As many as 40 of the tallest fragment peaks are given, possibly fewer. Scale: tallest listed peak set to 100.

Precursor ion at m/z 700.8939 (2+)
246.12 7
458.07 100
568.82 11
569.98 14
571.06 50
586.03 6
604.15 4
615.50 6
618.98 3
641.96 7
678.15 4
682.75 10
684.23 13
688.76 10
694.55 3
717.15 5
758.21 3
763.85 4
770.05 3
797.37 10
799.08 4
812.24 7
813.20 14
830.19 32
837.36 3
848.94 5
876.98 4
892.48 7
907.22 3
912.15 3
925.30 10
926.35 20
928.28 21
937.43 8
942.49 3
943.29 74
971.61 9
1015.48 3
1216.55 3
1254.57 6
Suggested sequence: ALNSSMLLLPDVK (99%)
PTMs: none
Formula: C62H109N15O19S
Error: -0.9 ppm
Matched intensity: 75%
Backbone bonds with an ion: 9 of 12
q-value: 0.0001
Order not fixed by the main ion series: A1-L2, N3-S4, P10-D11
Peak assignments: 246.12: y2 +VK; 458.07: y4 +PD; 571.06: y5 +L; 684.23: y6 +L; 797.37: y7 +L; 928.28: y8 +M; 1015.48: y9 +S; 1216.55: y11 +NS; 604.15: b6; 717.15: b7 +L; 830.19: b8 +L; 943.29: b9 +L; 1254.57: b12 +PDV; 586.03: b6-H2O; 812.24: b8-H2O; 813.20: b8-NH3; 925.30: b9-H2O; 926.35: b9-NH3

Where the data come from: Protein digestion was performed with trypsin. Fragment spectra were generated by CID and measured on Orbitrap Fusion Lumos. Expect fragment mass errors of up to 0.5 m/z.